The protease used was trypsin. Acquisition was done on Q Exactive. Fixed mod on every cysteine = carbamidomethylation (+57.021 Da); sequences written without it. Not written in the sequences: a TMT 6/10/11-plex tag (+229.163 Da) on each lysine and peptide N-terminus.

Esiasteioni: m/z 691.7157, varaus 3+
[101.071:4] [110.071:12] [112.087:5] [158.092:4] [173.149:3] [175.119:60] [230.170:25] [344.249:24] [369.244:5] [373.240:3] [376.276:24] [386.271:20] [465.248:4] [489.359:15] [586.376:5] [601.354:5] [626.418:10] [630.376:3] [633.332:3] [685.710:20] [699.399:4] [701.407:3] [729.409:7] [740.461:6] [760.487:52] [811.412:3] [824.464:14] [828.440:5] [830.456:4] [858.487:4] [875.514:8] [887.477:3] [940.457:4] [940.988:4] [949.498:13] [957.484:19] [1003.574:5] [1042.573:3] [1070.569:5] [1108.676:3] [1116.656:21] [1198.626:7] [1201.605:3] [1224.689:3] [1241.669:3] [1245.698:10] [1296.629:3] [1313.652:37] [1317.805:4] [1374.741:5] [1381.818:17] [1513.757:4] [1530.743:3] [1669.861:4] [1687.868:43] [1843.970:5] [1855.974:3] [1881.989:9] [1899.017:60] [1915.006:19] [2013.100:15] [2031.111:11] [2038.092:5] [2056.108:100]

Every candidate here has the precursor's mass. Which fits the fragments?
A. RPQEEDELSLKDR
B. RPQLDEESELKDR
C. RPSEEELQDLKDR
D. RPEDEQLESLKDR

C - RPSEEELQDLKDR. Matched b and y ions: 6 for A, 6 for B, 16 for C and 6 for D.

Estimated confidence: very high
Assigned peaks: 101.071 immonium Q; 112.087 immonium R-NH3; 158.092 y1-NH3; 175.119 y1; 230.170 tag ion; 386.271 b1; 586.376 internal-DLK; 630.376 y3-NH3; 685.710 precursor-H2O+++; 699.399 b4; 701.407 internal-DLKD; 760.487 y4; 811.412 b5-NH3; 828.440 b5; 858.487 y5-NH3; 875.514 y5; 940.457 b6-NH3; 957.484 b6; 1003.574 y6; 1042.573 a7; 1070.569 b7; 1116.656 y7; 1198.626 b8; 1245.698 y8; 1296.629 b9-NH3; 1313.652 b9; 1374.741 y9; 1669.861 y12-H2O; 1687.868 y12; 1881.989 b12-NH3; 1899.017 b12